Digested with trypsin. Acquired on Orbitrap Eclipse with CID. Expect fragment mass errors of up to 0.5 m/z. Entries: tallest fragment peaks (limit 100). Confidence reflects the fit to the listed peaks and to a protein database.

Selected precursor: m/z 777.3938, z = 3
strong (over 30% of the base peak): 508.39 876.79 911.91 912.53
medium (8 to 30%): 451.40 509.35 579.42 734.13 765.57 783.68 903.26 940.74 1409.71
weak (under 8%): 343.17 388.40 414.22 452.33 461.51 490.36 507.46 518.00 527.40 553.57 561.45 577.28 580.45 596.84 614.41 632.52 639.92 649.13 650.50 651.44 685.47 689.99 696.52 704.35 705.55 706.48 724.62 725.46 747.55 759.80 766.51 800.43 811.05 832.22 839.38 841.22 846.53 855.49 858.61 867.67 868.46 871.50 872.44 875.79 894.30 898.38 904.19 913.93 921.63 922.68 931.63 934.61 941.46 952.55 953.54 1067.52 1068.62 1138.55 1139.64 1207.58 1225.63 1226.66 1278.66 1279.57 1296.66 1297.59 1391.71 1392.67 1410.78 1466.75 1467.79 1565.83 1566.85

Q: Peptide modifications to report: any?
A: Yes. To be listed: a TMTpro tag on K21.

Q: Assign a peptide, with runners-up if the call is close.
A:
* TTTGTDFDLDASAIGVDAAGK[TMTpro], 99%

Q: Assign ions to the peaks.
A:
508.39: y2
876.79: b18++
911.91: b19++
579.42: y3
940.74: b20++
451.40: y1
509.35: y2 isotope
903.26: b19-H2O++
765.57: y5
734.13: b15++
1409.71: b14
783.68: b16++
705.55: b14++
1410.78: b14 isotope
952.55: b9
580.45: y3 isotope
650.50: y4
639.92: b13-H2O++
1296.66: b13
461.51: y7++
1138.55: b11
931.63: b20-H2O++
452.33: y1 isotope
1297.59: b13 isotope
1067.52: b10
490.36: y2-H2O
518.00: y8++
921.63: y7
953.54: b9 isotope
1225.63: b12
553.57: y9++
1467.79: b15 isotope
1278.66: b13-H2O
1139.64: b11 isotope
1466.75: b15
766.51: y5 isotope
689.99: y12++
1565.83: b16
651.44: y4 isotope
1068.62: b10 isotope
1226.66: b12 isotope
1279.57: b13-H2O isotope
922.68: y7 isotope

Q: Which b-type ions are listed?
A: b9, b10, b11, b12, b13, b14, b15, b16, b18, b19 and b20.

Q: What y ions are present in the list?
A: y1, y2, y3, y4, y5, y7, y8, y9 and y12.

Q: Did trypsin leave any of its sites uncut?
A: Missed cleavages: none.